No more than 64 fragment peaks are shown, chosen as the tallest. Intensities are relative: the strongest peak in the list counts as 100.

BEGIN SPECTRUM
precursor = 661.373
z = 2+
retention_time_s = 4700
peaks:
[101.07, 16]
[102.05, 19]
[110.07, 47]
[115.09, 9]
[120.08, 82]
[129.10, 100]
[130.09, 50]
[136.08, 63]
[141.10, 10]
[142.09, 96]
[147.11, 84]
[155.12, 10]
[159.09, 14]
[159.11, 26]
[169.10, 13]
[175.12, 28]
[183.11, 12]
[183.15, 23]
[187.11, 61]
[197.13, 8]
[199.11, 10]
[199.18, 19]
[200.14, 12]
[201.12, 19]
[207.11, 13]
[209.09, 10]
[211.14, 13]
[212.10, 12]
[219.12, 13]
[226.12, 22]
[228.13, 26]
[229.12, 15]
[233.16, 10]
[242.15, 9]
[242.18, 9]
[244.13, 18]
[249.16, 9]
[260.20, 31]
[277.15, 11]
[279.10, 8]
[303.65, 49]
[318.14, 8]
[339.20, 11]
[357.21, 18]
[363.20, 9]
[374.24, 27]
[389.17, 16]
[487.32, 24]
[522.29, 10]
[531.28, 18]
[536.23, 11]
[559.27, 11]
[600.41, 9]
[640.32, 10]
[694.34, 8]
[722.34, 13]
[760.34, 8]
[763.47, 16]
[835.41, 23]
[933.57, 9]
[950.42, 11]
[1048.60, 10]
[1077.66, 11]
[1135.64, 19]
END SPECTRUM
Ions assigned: 147.11 is y1 +K; 260.20 is y2 +L; 374.24 is y3 +N; 487.32 is y4 +I; 600.41 is y5 +I; 763.47 is y6 +Y; 933.57 is y8 +GI; 1048.60 is y9 +D; 1135.64 is y10 +S; 389.17 is b3 +K[Carboxymethyl]SD; 559.27 is b5 +GI; 722.34 is b6 +Y; 835.41 is b7 +I; 129.10 is y1-H2O; 130.09 is y1-NH3; 242.18 is y2-H2O; 357.21 is y3-NH3; 159.11 is a1; 531.28 is a5; 694.34 is a6; 136.08 is imm. Y
Assignment: K[Carboxymethyl]SDGIYIINLK
P(correct): 75%
Other possibilities: nothing close
Observed mass: 1320.731 Da

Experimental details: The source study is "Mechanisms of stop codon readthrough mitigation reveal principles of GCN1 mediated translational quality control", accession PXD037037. Organisms in this study: Caenorhabditis elegans and Homo sapiens. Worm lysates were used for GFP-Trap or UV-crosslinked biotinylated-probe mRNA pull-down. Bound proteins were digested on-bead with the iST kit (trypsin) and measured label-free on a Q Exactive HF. For digestion, trypsin was used. Run on Q Exactive HF, fragmented with HCD.